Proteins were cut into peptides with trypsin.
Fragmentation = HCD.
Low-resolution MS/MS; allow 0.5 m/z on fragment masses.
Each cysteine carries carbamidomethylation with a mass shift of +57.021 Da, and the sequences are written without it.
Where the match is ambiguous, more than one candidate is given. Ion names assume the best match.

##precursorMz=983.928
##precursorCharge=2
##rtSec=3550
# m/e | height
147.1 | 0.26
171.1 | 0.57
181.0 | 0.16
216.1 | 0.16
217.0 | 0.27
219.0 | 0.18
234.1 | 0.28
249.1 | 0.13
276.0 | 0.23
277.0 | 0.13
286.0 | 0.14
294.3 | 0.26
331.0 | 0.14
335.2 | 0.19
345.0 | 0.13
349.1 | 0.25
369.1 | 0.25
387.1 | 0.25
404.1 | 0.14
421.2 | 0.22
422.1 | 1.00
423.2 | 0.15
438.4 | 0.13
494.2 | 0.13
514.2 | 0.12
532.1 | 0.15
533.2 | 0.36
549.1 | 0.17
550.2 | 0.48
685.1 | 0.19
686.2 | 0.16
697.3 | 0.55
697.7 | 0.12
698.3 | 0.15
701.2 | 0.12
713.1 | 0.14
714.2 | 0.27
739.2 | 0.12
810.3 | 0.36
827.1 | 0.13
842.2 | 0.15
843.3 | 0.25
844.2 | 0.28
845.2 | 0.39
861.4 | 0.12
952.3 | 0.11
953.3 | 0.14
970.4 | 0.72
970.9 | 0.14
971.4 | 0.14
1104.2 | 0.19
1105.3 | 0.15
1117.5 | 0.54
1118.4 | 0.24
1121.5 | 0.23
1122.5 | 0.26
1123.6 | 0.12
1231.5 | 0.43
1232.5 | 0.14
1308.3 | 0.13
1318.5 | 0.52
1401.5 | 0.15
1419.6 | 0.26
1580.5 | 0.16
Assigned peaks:
m/z 147.1: y1
m/z 234.1: y2
m/z 335.2: y3
m/z 422.1: y4
m/z 550.2: y5
m/z 697.3: y6
m/z 810.3: y7
m/z 970.4: y8
m/z 1117.5: y9
m/z 1232.5: y10
m/z 1580.5: y13
m/z 171.1: b2
m/z 387.1: b4
m/z 216.1: y2-H2O
m/z 217.0: y2-NH3
m/z 404.1: y4-H2O
m/z 532.1: y5-H2O
m/z 533.2: y5-NH3
m/z 369.1: b4-H2O
m/z 423.2: y4 13C
m/z 1118.4: y9 13C
Top hit: AVTDCTSN[Deamidated]FCLFQSTSK
Confidence in the match: 0.50
Alternatives: AVTDCTSNFCLFQSTSK selected as M+1, 0.30